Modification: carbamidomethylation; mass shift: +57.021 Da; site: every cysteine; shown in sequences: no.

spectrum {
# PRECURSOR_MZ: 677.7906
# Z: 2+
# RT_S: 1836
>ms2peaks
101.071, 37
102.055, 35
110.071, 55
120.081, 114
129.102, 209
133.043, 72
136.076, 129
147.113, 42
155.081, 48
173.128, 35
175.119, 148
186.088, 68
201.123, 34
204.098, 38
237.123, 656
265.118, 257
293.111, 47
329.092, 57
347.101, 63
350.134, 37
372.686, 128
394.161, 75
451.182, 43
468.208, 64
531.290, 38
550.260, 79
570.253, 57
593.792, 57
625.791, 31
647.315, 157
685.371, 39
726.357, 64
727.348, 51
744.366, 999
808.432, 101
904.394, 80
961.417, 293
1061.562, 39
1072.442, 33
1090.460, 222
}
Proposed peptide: TYEGCPPPYDR [0.99]
PTMs: only the fixed ones
Theoretical neutral mass: 1353.5660 Da
Share of listed intensity explained: 77%
Backbone bonds with an ion: 7 of 10
Neutral mass: 1353.567 Da
Order not fixed by the main ion series: T1-Y2, P8-D10
Annotated peaks:
- 102.055: immonium E
- 133.043: immonium C(cam)
- 136.076: immonium Y
- 175.119: y1+
- 237.123: a2+
- 265.118: b2+
- 293.111: YE internal
- 329.092: EGC-H2O internal
- 347.101: EGC internal
- 350.134: YEG internal
- 372.686: y6++
- 394.161: b3+
- 451.182: b4+
- 550.260: y4+
- 570.253: PPPYD internal
- 647.315: y5+
- 726.357: y6-H2O+
- 744.366: y6+
- 904.394: y7+
- 961.417: y8+
- 1072.442: y9-H2O+
- 1090.460: y9+

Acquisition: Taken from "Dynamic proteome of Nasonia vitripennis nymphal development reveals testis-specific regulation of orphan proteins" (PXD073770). The sample was sourced from Nasonia vitripennis. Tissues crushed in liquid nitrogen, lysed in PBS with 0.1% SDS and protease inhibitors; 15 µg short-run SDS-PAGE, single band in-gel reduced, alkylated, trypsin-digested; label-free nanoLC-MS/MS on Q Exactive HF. Proteins were subjected to digestion with trypsin. For these measurements the instrument was Q Exactive HF.